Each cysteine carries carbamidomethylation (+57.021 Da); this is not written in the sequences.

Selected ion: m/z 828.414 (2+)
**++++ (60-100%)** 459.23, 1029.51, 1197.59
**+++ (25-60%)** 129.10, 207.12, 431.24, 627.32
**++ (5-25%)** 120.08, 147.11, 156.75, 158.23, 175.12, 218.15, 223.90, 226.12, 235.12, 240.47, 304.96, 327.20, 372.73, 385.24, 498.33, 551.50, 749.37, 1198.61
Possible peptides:
1. (pyro)-QLPHPAPPLQASCTR, 60%
Precursor neutral mass: 1654.813 Da
Fragment matches: y1 175.12; int(PH-CO) 207.12; int(PH) 235.12; a4 431.24; b4 459.23; b6 627.32; y9 1029.51; y11 1197.59

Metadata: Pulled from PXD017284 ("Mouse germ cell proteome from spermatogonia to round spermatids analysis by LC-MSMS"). Species sampled: Mus musculus. Proteomic profiling of mouse male germ cells isolated at nine sub-stages of spermatogenesis, from spermatogonia through meiosis to round spermatids. Each sample's peptides were split into five high-pH fractions and each fraction was analysed three times. Recorded for this sample: material: male germ cells; fraction: fraction 5. Digested with trypsin. Measured on Q Exactive HF (HCD).